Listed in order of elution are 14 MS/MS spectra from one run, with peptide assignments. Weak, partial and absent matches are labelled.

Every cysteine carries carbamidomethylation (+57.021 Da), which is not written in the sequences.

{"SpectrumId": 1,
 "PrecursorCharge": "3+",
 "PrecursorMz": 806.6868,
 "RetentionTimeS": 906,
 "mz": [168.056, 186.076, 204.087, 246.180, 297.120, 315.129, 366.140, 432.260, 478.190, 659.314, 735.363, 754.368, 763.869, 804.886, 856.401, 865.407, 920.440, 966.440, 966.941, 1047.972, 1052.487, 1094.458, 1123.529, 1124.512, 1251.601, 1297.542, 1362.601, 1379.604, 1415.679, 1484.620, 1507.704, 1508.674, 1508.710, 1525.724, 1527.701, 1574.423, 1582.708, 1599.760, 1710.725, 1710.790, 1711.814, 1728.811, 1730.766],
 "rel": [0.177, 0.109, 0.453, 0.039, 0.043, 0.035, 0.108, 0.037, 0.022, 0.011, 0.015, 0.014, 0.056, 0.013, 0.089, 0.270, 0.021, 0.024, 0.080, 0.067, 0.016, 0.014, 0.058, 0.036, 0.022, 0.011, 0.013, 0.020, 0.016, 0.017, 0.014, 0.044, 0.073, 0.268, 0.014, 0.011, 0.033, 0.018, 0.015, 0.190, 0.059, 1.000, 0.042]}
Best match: EGQYKAN[Glycan:HexNAc2Hex3]SSEWVK
Probability correct: 90%
PTMs: an N-glycan of composition HexNAc2Hex3 on N7
Monoisotopic mass: 2417.0381 Da
Interpreted peaks: 246.18 y2, 432.26 y3, 735.36 y6, 920.44 y8, 315.13 b3, 478.19 b4, 1094.46 b10, 1379.60 b12, 297.12 b3-H2O, 659.31 b6-H2O, 1362.60 b12-NH3, 186.08 ox HexNAc-H2O, 204.09 ox HexNAc, 366.14 ox HexHexNAc, 966.44 Y2^2+, 1525.72 Y0, 1728.81 Y1

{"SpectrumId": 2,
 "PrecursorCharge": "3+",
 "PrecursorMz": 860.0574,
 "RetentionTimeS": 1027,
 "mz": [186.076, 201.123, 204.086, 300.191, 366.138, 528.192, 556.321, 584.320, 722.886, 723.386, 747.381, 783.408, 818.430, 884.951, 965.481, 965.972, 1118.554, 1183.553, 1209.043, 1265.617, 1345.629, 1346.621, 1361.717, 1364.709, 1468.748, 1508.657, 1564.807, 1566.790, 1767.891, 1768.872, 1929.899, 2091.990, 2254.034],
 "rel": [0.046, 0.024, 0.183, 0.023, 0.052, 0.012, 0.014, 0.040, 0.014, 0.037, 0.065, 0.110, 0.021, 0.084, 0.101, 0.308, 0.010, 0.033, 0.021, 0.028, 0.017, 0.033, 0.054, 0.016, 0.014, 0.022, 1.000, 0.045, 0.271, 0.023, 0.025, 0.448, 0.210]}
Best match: SIVFHYPN[Glycan:HexNAc2Hex5]KTR
Probability correct: 90%
PTMs: an N-glycan of composition HexNAc2Hex5 on N8
Monoisotopic mass: 2577.1480 Da
Interpreted peaks: 201.12 b2, 300.19 b3, 584.32 b5, 747.38 b6, 556.32 a5, 186.08 ox HexNAc-H2O, 204.09 ox HexNAc, 366.14 ox HexHexNAc, 528.19 ox Hex2HexNAc, 965.48 Y3^2+, 1361.72 Y0, 1564.81 Y1, 1767.89 Y2, 2091.99 Y4, 2254.03 Y5

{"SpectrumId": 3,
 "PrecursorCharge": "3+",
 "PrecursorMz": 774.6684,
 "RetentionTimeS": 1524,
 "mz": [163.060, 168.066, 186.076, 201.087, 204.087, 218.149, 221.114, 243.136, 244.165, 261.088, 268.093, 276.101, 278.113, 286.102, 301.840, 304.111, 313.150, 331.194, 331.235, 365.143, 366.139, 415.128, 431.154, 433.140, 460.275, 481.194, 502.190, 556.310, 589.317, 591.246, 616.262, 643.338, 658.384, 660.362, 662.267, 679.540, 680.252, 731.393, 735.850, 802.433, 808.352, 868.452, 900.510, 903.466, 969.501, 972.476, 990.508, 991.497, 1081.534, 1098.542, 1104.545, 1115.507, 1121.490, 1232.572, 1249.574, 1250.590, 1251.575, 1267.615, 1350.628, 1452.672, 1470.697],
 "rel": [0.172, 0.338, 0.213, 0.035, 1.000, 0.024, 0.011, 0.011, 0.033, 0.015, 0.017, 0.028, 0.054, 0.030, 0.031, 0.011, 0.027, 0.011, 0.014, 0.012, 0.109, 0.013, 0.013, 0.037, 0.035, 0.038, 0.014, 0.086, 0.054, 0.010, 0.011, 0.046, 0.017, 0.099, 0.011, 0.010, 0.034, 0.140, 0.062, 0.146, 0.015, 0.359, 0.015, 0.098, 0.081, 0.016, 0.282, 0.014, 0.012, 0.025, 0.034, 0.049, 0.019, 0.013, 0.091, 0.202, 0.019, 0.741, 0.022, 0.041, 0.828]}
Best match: YN[Glycan:HexNAc2Hex4]STAAAEELAK
Probability correct: 90%
PTMs: an N-glycan of composition HexNAc2Hex4 on N2
Monoisotopic mass: 2320.9792 Da
Interpreted peaks: 218.15 y2, 331.24 y3, 460.28 y4, 589.32 y5, 660.36 y6, 731.39 y7, 802.43 y8, 903.47 y9, 990.51 y10, 1104.55 y11, 278.11 b2, 365.14 b3, 808.35 b8, 1121.49 b11, 643.34 y6-NH3, 261.09 b2-NH3, 591.25 b6-NH3, 662.27 b7-NH3, 168.07 ox HexNAc-2H2O, 186.08 ox HexNAc-H2O, 204.09 ox HexNAc, 366.14 ox HexHexNAc, 735.85 Y1^2+, 1267.62 Y0, 1470.70 Y1, 201.09 int. AE, 243.14 int. EL

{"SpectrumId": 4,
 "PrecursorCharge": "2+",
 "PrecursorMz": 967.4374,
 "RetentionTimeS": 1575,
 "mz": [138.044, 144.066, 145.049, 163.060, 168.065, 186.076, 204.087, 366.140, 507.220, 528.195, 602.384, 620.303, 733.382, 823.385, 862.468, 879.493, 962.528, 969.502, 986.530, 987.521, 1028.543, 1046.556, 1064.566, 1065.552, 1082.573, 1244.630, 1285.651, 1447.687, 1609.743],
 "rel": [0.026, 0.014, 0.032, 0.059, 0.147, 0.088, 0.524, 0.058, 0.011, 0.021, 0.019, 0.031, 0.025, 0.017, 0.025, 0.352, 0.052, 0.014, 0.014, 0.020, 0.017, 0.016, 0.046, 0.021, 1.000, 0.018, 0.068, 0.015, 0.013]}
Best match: N[Glycan:HexNAc2Hex4]YTQLLK
Probability correct: 90%
PTMs: an N-glycan of composition HexNAc2Hex4 on N1
Monoisotopic mass: 1932.8562 Da
Interpreted peaks: 602.38 y5, 507.22 b4, 620.30 b5, 733.38 b6, 144.07 ox HexNAc fragment, 168.07 ox HexNAc-2H2O, 186.08 ox HexNAc-H2O, 204.09 ox HexNAc, 366.14 ox HexHexNAc, 528.20 ox Hex2HexNAc, 879.49 Y0, 1082.57 Y1, 1285.65 Y2, 1447.69 Y3, 1609.74 Y4

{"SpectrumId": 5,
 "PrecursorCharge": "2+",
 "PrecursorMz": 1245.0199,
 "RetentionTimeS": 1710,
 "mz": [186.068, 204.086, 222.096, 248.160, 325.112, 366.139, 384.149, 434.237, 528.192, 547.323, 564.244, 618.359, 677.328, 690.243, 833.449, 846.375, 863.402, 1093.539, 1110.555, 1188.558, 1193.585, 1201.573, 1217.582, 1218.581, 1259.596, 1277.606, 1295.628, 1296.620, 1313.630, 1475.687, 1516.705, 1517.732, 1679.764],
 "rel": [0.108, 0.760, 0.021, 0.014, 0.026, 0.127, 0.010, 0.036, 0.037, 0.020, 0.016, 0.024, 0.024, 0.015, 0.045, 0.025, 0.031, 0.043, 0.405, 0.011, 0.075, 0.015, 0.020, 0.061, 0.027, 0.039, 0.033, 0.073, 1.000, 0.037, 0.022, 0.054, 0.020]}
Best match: N[Glycan:HexNAc2Hex6]YSQALWTK
Probability correct: 90%
PTMs: an N-glycan of composition HexNAc2Hex6 on N1
Monoisotopic mass: 2488.0262 Da
Interpreted peaks: 248.16 y2, 434.24 y3, 547.32 y4, 618.36 y5, 833.45 y7, 564.24 b5, 677.33 b6, 863.40 b7, 846.38 b7-NH3, 204.09 ox HexNAc, 366.14 ox HexHexNAc, 528.19 ox Hex2HexNAc, 1110.56 Y0, 1313.63 Y1, 1516.71 Y2

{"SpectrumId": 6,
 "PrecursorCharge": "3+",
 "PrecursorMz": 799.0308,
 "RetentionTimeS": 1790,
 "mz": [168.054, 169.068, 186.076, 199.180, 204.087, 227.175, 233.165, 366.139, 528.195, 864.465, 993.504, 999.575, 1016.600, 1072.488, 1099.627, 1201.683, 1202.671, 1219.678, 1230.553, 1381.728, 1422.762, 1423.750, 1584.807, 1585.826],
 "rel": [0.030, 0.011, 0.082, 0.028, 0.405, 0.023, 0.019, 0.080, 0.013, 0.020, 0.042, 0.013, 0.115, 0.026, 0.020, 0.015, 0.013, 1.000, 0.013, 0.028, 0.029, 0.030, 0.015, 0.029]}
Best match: no reliable match

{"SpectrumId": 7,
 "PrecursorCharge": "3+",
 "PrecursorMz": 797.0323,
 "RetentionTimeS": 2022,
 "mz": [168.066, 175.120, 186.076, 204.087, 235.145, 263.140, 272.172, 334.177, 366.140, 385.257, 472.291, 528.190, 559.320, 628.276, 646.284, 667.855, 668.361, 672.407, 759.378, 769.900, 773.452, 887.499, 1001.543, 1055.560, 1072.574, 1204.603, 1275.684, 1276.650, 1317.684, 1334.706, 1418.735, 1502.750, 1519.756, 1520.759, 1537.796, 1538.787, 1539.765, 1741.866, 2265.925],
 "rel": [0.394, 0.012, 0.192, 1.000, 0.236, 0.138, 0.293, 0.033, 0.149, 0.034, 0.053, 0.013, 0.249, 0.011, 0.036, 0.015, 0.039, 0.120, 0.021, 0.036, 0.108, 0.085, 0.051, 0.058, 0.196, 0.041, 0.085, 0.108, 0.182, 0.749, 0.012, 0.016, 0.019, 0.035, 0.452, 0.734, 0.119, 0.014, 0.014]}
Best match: YVAN[Glycan:HexNAc2Hex4]NTLSSIPR
Probability correct: 90%
PTMs: an N-glycan of composition HexNAc2Hex4 on N4
Monoisotopic mass: 2388.0691 Da
Interpreted peaks: 175.12 y1, 272.17 y2, 385.26 y3, 472.29 y4, 559.32 y5, 672.41 y6, 773.45 y7, 887.50 y8, 1001.54 y9, 1072.57 y10, 263.14 b2, 334.18 b3, 1055.56 y10-NH3, 646.28 b6-NH3, 759.38 b7-NH3, 235.15 a2, 168.07 ox HexNAc-2H2O, 186.08 ox HexNAc-H2O, 204.09 ox HexNAc, 366.14 ox HexHexNAc, 528.19 ox Hex2HexNAc, 667.86 Y0^2+, 1334.71 Y0, 1537.80 Y1, 1538.79 Y1 iso1

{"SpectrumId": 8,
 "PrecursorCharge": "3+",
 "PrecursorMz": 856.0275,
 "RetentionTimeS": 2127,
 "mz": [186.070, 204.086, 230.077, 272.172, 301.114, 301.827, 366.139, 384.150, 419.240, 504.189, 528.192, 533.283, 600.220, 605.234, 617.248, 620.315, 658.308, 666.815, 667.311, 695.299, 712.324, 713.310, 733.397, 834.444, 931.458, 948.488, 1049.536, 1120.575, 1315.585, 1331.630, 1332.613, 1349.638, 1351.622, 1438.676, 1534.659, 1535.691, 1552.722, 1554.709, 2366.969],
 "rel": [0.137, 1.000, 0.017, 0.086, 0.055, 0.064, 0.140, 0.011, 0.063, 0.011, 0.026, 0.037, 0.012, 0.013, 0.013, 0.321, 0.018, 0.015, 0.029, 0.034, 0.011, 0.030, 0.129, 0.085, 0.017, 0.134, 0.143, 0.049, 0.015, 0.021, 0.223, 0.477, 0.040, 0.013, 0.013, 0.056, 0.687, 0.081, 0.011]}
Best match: DN[Glycan:HexNAc2Hex5]ATNTISNFPR
Probability correct: 90%
PTMs: an N-glycan of composition HexNAc2Hex5 on N2
Monoisotopic mass: 2565.0600 Da
Interpreted peaks: 272.17 y2, 419.24 y3, 533.28 y4, 620.32 y5, 733.40 y6, 834.44 y7, 948.49 y8, 1049.54 y9, 1120.58 y10, 230.08 b2, 301.11 b3, 617.25 b6, 931.46 y8-NH3, 384.15 b4-H2O, 600.22 b6-NH3, 712.32 b7-H2O, 713.31 b7-NH3, 204.09 ox HexNAc, 366.14 ox HexHexNAc, 528.19 ox Hex2HexNAc, 1349.64 Y0, 1552.72 Y1

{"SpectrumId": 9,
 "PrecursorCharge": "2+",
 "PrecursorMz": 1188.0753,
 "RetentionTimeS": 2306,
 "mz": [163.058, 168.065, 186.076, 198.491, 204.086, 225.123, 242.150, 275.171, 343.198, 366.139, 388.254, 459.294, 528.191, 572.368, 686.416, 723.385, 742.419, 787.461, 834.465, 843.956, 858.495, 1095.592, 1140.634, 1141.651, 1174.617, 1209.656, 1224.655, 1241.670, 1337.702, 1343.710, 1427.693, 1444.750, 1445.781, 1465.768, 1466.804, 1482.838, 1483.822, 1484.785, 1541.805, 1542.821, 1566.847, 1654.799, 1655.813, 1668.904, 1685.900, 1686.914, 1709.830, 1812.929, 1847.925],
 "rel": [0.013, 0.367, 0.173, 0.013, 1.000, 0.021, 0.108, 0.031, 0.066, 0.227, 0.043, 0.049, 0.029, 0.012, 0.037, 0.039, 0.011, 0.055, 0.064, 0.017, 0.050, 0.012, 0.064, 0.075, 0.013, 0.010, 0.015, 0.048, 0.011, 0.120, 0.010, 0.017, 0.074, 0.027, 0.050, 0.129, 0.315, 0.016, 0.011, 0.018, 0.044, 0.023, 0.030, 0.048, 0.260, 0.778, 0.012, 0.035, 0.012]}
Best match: LQTPAN[Glycan:HexNAc2Hex3]ATNLALQK
Probability correct: 90%
PTMs: an N-glycan of composition HexNAc2Hex3 on N6
Monoisotopic mass: 2374.1374 Da
Interpreted peaks: 275.17 y2, 388.25 y3, 459.29 y4, 572.37 y5, 686.42 y6, 787.46 y7, 858.50 y8, 1140.63 y11, 1241.67 y12, 242.15 b2, 343.20 b3, 1095.59 b11, 1224.66 y12-NH3, 225.12 b2-NH3, 168.07 ox HexNAc-2H2O, 186.08 ox HexNAc-H2O, 204.09 ox HexNAc, 366.14 ox HexHexNAc, 528.19 ox Hex2HexNAc, 1482.84 Y0, 1685.90 Y1

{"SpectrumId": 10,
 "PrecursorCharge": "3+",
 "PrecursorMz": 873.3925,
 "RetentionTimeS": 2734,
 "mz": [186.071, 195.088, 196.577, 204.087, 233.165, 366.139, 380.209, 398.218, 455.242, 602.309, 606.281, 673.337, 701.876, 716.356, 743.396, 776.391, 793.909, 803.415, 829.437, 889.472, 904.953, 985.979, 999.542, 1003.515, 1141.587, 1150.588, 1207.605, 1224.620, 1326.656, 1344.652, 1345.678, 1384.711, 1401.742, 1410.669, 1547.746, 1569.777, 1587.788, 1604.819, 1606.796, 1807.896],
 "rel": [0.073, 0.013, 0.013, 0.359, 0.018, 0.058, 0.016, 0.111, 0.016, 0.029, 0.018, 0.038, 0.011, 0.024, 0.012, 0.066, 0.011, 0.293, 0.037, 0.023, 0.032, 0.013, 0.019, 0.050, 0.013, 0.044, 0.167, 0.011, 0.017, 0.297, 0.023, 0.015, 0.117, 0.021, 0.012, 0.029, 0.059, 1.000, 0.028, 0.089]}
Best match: FIHGFNLGLGGN[Glycan:HexNAc2Hex5]R
Probability correct: 90%
PTMs: an N-glycan of composition HexNAc2Hex5 on N12
Monoisotopic mass: 2617.1542 Da
Interpreted peaks: 1141.59 y11, 398.22 b3, 455.24 b4, 602.31 b5, 716.36 b6, 829.44 b7, 999.54 b9, 380.21 b3-H2O, 233.17 a2, 204.09 ox HexNAc, 366.14 ox HexHexNAc, 1401.74 Y0, 1604.82 Y1, 1807.90 Y2, 195.09 int. HG

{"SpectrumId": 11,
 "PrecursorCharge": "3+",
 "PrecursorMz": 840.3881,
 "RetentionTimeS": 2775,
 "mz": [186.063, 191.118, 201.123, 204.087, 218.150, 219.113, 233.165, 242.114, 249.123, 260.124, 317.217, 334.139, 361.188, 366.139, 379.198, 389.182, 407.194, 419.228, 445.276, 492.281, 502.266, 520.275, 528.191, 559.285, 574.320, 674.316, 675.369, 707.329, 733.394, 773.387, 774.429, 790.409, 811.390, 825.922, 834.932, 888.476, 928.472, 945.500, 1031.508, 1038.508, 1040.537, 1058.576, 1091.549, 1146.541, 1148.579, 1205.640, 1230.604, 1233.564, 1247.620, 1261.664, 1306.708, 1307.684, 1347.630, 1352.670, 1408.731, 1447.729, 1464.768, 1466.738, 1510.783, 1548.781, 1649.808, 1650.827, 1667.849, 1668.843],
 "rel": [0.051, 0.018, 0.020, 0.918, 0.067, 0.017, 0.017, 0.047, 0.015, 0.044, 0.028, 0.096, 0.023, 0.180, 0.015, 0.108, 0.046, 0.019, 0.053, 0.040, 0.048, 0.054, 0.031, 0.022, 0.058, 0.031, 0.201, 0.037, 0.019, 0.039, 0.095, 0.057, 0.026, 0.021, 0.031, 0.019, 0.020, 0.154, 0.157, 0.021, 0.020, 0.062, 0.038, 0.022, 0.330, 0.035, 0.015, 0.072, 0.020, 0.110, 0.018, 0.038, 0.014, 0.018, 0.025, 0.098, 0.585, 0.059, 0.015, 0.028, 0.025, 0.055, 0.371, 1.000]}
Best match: SATFLGN[Glycan:HexNAc2Hex4]VTEQVAK
Probability correct: 90%
PTMs: an N-glycan of composition HexNAc2Hex4 on N7
Monoisotopic mass: 2518.1321 Da
Interpreted peaks: 218.15 y2, 317.22 y3, 445.28 y4, 574.32 y5, 675.37 y6, 774.43 y7, 888.48 y8, 945.50 y9, 1058.58 y10, 1205.64 y11, 1306.71 y12, 260.12 b3, 407.19 b4, 520.28 b5, 790.41 b8, 1247.62 b12, 201.12 y2-NH3, 928.47 y9-NH3, 242.11 b3-H2O, 389.18 b4-H2O, 502.27 b5-H2O, 559.29 b6-H2O, 674.32 b7-NH3, 773.39 b8-NH3, 1230.60 b12-NH3, 379.20 a4, 492.28 a5, 204.09 ox HexNAc, 366.14 ox HexHexNAc, 528.19 ox Hex2HexNAc, 1464.77 Y0, 1667.85 Y1, 249.12 int. TF, 419.23 int. TFLG

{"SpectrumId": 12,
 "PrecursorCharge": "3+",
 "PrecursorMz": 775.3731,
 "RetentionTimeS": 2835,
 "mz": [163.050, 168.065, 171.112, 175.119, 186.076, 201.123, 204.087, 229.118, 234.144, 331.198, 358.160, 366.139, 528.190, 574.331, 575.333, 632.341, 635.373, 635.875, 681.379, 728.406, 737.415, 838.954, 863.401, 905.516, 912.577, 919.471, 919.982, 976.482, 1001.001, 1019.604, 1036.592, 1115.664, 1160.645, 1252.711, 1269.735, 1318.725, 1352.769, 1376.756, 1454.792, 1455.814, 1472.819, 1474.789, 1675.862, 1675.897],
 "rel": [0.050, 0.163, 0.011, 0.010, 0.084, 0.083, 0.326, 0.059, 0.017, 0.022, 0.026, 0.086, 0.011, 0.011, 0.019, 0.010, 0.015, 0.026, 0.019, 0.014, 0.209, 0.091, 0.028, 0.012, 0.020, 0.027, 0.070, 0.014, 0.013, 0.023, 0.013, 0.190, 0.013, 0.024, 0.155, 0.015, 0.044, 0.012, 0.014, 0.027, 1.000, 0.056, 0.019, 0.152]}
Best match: DLEPLLKN[Glycan:HexNAc2Hex4]LSK
Probability correct: 90%
PTMs: an N-glycan of composition HexNAc2Hex4 on N8
Monoisotopic mass: 2323.1040 Da
Interpreted peaks: 234.14 y2, 912.58 y8, 229.12 b2, 358.16 b3, 681.38 b6, 1036.59 b9, 201.12 a2, 168.07 ox HexNAc-2H2O, 186.08 ox HexNAc-H2O, 204.09 ox HexNAc, 366.14 ox HexHexNAc, 528.19 ox Hex2HexNAc, 635.37 Y0^2+, 919.47 Y3^2+, 1269.74 Y0, 1472.82 Y1, 1675.90 Y2

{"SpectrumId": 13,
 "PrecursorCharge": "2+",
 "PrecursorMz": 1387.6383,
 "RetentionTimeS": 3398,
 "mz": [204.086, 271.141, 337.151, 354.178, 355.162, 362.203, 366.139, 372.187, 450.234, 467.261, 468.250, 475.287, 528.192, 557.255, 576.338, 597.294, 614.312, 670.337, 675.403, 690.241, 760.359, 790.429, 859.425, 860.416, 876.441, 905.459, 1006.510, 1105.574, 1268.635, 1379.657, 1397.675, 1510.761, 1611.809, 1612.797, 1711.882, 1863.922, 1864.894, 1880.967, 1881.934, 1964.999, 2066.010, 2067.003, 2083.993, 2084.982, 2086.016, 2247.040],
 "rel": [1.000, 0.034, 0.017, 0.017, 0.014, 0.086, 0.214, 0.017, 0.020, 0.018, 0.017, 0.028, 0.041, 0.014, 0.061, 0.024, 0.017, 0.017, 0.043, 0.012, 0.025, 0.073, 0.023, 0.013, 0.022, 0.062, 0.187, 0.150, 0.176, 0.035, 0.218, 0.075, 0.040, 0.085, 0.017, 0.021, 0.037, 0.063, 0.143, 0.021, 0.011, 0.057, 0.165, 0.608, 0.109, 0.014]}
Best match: not identified

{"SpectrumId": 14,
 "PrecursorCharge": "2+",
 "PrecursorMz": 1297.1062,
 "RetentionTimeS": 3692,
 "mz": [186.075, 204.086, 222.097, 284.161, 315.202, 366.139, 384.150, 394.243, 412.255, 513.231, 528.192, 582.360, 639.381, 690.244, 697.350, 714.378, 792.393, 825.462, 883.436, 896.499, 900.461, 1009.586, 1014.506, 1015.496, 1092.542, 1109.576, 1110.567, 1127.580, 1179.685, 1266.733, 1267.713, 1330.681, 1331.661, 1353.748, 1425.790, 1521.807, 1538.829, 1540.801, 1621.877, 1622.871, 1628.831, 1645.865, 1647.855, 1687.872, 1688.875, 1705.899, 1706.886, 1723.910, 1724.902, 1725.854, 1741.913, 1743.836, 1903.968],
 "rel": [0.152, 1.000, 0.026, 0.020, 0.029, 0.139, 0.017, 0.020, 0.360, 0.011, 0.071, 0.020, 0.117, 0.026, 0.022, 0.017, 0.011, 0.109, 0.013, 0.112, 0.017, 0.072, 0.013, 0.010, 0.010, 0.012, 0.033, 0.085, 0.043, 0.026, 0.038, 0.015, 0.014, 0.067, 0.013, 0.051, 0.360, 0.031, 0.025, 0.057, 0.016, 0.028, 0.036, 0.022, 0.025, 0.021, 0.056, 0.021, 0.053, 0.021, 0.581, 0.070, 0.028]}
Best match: N[Glycan:HexNAc2Hex4]ASSGLLAWGGLPPAK
Probability correct: 90%
PTMs: an N-glycan of composition HexNAc2Hex4 on N1
Monoisotopic mass: 2592.1953 Da
Interpreted peaks: 315.20 y3, 412.26 y4, 582.36 y6, 639.38 y7, 825.46 y8, 896.50 y9, 1009.59 y10, 1179.69 y12, 1266.73 y13, 1353.75 y14, 714.38 b8, 900.46 b9, 1014.51 b11, 1127.58 b12, 394.24 y4-H2O, 513.23 b6-NH3, 697.35 b8-NH3, 883.44 b9-NH3, 1109.58 b12-H2O, 1110.57 b12-NH3, 186.08 ox HexNAc-H2O, 204.09 ox HexNAc, 366.14 ox HexHexNAc, 528.19 ox Hex2HexNAc, 1538.83 Y0, 1741.91 Y1

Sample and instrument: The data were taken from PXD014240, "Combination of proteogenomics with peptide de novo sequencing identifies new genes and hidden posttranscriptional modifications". Taxon: Sordaria macrospora. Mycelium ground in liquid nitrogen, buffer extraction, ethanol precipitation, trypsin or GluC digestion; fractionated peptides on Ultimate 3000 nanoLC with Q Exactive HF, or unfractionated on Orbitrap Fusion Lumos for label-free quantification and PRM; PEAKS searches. Enzyme: trypsin.